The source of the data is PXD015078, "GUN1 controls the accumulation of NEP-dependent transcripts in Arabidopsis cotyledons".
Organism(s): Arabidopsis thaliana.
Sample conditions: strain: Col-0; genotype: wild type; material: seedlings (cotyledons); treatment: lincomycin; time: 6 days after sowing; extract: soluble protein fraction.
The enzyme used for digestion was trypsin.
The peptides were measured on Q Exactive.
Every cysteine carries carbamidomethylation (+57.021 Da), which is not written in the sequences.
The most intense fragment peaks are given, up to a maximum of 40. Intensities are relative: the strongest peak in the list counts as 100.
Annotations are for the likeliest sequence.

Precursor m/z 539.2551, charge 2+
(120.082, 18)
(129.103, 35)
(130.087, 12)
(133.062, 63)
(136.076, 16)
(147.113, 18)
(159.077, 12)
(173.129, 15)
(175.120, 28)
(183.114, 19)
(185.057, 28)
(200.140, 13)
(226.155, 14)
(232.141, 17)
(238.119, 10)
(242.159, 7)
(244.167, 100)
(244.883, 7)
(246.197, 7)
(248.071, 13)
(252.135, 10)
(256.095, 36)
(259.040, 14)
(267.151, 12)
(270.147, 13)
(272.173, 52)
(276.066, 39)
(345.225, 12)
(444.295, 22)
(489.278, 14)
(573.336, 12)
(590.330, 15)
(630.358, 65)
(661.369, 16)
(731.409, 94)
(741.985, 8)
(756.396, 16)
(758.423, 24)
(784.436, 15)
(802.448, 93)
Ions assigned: 175.120 [y1 +R]; 232.141 [y2 +G]; 345.225 [y3 +I]; 444.295 [y4 +V]; 573.336 [y5 +E]; 630.358 [y6 +G]; 731.409 [y7 +T]; 802.448 [y8 +A]; 276.066 [b2 +DC]; 784.436 [y8-H2O]; 248.071 [a2]
Interpretation: DCATGEVIGR
Certainty: 99%
PTMs: only the fixed ones; Molecular formula: C42H72N14O17S; Share of listed intensity explained: 40%; Backbone bonds with an ion: 8 of 9; Neutral mass: 1076.496 Da